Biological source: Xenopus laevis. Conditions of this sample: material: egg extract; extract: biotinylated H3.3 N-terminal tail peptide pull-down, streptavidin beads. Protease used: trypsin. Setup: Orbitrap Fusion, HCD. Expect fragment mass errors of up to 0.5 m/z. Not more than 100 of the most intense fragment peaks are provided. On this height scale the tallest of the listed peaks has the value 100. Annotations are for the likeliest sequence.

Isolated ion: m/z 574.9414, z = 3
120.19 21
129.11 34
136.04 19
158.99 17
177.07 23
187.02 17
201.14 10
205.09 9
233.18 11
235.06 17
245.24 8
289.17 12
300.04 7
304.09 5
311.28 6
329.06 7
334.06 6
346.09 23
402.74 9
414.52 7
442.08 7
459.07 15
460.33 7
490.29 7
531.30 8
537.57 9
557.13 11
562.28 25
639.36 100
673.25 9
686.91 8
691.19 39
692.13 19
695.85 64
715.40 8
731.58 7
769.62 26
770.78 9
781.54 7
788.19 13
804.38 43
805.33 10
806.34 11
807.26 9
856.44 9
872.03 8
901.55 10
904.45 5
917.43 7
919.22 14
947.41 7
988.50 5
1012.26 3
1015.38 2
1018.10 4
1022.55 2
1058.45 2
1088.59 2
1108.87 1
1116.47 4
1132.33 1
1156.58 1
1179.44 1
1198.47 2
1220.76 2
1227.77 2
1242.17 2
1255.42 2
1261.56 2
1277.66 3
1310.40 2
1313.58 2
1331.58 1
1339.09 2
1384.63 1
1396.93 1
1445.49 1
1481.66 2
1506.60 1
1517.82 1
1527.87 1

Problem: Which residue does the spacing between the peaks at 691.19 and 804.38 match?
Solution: gap=113.19; residue=leucine or isoleucine (L/I); residue mass=113.08

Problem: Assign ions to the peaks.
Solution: y7 804.38, y6 691.19, y5 562.28, a2 177.07, y3 346.09, imm(F) 120.19, y6 isotope 692.13, b2-H2O 187.02, y4 or y8²⁺ 459.07, b9 919.22, b8-H2O 788.19, y2 289.17, b8 806.34, y7 isotope 805.33, b2 205.09, y6-H2O 673.25, y7²⁺ 402.74, y8 917.43, y4-NH3 442.08, y13²⁺ 731.58, b9²⁺ 460.33, y3-NH3 329.06, y9 988.50, b6²⁺ 304.09, y10 1116.47, b10-NH3 1015.38

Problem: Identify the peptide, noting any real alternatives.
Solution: GFGTDEQAIIECLGNR
Estimated confidence: almost certain